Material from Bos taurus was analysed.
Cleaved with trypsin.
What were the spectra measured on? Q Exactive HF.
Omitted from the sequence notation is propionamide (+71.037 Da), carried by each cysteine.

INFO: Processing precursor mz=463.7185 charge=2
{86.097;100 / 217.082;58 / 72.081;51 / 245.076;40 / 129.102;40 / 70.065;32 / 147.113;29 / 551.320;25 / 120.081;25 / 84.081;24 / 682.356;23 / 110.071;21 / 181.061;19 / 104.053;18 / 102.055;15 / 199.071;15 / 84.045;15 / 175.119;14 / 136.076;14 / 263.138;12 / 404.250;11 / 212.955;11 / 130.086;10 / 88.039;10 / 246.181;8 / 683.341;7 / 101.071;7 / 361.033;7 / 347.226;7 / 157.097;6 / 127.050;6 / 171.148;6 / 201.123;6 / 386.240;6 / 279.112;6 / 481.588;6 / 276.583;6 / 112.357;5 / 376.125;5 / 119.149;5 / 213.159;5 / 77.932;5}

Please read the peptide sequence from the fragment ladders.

With a charge of 2+, the precursor at m/z 463.7185 amounts to 925.422 Da as a neutral molecule.

Take water plus a proton (19.018) as the start and read the y series from the C-terminus:
y1 147.113: +128.095 = K
y2 246.181: +99.068 = V
y3 347.226: +101.045 = T
y4 404.250: +57.024 = G
y5 551.320: +147.070 = F
y6 682.356: +131.036 = M
Last y ion to whole peptide (MH+): 244.07 = tentatively D + E, or M(+15.99) + P, order unknown

What the steps support is (244.07 Da)MFGTVK; they leave the rest open.

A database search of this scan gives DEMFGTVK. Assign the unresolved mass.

The gap of 244.07 is DE, calculated 244.070.
The whole peptide comes to 925.422 Da, against 925.422 measured.

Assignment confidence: high
Fragment matches: y_1 (147.113), y_2 (246.181), y_3 (347.226), y_4 (404.250), y_5 (551.320), y_6 (682.356), b_2 (245.076), y_1-H2O (129.102), y_1-NH3 (130.086), y_4-H2O (386.240), a_1 (88.039), a_2 (217.082), int TV (201.123), imm(V) (72.081), imm(E-H2O) (84.045), imm(K-NH3) (84.081), imm(E) (102.055), imm(M) (104.053), imm(F) (120.081)